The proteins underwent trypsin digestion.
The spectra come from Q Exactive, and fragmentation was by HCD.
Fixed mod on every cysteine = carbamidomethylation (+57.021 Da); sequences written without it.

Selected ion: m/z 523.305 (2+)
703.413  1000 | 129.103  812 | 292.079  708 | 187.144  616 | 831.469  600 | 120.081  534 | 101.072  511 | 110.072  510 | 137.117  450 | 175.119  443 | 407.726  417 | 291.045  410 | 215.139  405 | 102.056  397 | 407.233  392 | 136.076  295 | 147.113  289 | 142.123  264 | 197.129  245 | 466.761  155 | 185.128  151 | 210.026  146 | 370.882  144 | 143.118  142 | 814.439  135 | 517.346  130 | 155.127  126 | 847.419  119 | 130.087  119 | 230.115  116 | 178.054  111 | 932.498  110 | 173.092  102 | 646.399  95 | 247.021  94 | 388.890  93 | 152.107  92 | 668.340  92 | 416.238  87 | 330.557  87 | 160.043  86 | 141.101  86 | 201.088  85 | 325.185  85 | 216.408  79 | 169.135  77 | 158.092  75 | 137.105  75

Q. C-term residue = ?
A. Lysine (K).

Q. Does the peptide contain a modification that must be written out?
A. Nope.

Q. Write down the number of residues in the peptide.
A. 9 residues in total.

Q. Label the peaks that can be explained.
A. 147.113 is y1+ +K, 517.346 is y4+ +TLR, 646.399 is y5+ +E, 703.413 is y6+ +G, 831.469 is y7+ +Q, 416.238 is y7++, 466.761 is y8++ +T, 215.139 is b2+ +LT, 129.103 is y1-H2O+, 130.087 is y1-NH3+, 814.439 is y7-NH3+, 407.233 is y7-H2O++, 407.726 is y7-NH3++, 197.129 is b2-H2O+, 325.185 is b3-H2O+, 187.144 is a2+, 101.072 is Q immonium, 102.056 is E immonium

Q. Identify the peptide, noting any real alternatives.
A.
  LTQGETLRK (confident, 99%)

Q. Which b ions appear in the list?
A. b2.

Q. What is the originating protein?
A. Delta(24)-sterol reductase (DHCR24, Q15392, Homo sapiens), residues 368 to 376.